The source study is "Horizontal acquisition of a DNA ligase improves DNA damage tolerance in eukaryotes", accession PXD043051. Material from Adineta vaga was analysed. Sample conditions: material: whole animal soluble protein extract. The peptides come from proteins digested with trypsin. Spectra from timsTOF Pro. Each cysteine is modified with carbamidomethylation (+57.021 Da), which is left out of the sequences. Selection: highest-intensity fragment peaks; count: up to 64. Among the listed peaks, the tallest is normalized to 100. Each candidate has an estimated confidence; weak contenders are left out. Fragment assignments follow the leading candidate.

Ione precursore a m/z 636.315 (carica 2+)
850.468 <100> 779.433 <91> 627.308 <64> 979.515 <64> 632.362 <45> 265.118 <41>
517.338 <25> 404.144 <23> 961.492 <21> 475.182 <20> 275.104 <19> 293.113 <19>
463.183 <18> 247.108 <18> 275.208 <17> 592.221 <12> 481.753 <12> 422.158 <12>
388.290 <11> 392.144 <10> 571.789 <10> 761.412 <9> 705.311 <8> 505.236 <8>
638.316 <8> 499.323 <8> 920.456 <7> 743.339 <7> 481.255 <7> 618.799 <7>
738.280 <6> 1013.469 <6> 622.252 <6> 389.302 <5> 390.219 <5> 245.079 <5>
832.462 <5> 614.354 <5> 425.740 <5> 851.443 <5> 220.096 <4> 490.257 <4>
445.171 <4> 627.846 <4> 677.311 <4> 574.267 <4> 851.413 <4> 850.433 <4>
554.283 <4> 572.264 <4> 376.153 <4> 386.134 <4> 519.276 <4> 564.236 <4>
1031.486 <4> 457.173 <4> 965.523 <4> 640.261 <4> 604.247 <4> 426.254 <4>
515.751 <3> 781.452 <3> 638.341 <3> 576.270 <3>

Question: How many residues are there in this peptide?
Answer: The peptide has 10 residues.

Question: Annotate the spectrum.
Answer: 245.079 internal DE, 265.118 a2, 275.104 b2-H2O, 275.208 y2, 293.113 b2, 388.290 y3, 390.219 y6^2+, 392.144 internal FDE, 404.144 b3-H2O, 422.158 b3, 425.740 y7^2+, 463.183 internal EAFD, 475.182 b4-H2O, 481.255 y8-H2O^2+, 481.753 y8-NH3^2+, 490.257 y8^2+, 499.323 y4-H2O, 517.338 y4, 571.789 y9^2+, 614.354 y5-H2O, 622.252 b5-H2O, 627.308 p-H2O^2+, 632.362 y5, 640.261 b5, 761.412 y6-H2O, 779.433 y6, 832.462 y7-H2O, 850.468 y7, 961.492 y8-H2O, 979.515 y8

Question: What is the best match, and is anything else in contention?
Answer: EYEAFDELKK - confident, 99%

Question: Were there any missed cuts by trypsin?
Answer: The count is 1, after K9.

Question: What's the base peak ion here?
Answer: The signal at m/z 850.468 is annotated y7: the last 7 residues (AFDELKK), charge 1+.